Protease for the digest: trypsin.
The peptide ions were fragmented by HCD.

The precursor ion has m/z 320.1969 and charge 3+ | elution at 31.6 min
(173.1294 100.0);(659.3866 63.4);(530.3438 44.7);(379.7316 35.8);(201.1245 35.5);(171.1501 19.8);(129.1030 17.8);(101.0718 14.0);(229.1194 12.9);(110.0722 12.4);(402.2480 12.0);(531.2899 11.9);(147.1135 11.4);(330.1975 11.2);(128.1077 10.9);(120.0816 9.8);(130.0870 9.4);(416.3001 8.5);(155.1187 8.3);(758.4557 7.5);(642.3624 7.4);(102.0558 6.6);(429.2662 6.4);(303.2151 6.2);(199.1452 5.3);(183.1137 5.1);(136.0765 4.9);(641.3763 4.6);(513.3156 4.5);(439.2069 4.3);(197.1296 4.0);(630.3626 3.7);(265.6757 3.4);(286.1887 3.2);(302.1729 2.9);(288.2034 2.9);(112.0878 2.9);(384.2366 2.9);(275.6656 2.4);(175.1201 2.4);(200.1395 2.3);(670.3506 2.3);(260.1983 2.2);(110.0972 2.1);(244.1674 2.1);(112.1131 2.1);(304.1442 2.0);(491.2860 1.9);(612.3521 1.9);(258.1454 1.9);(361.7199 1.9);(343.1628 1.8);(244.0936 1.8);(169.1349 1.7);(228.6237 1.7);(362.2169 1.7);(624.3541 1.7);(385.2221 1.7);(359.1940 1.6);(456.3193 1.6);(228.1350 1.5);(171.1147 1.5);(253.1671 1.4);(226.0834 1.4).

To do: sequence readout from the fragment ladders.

The precursor at m/z 320.1969 with charge 3+ has a neutral mass of 957.569 Da.

y series read C-terminus first; origin at water plus a proton (19.018):
y1 147.1135: +128.0957 = K
y2 303.2151: +156.1016 = R
y3 416.3001: +113.0850 = L/I
y4 530.3438: +114.0437 = N
y5 659.3866: +129.0428 = E
y6 758.4557: +99.0691 = V
Last y ion to whole peptide (MH+): 200.12 = a gap (could be L/I + S, or T + V, in either order)

Combined: <gap 200.12>VENLRK. These steps give only the mass of each gap. L is written for L/I.

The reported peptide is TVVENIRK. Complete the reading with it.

200.12: TV, 200.116 by calculation
Whole peptide: calculated 957.561 Da, measured 957.569.

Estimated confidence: high, 99%
Assigned peaks: 102.0558 = imm. E, 112.0878 = imm. R-NH3, 129.1030 = y1-H2O, 130.0870 = y1-NH3, 147.1135 = y1, 171.1501 = internal-VV-CO, 173.1294 = a2, 183.1137 = b2-H2O, 199.1452 = internal-VV, 200.1395 = y3-NH3++, 201.1245 = b2, 226.0834 = internal-EN-H2O, 228.1350 = internal-NI, 229.1194 = internal-VE, 244.0936 = internal-EN, 265.6757 = y4++, 286.1887 = y2-NH3, 303.2151 = y2, 330.1975 = y5++, 343.1628 = internal-VEN, 379.7316 = y6++, 384.2366 = internal-NIR, 416.3001 = y3, 429.2662 = y7++, 513.3156 = y4-NH3, 530.3438 = y4, 641.3763 = y5-H2O, 642.3624 = y5-NH3, 659.3866 = y5, 758.4557 = y6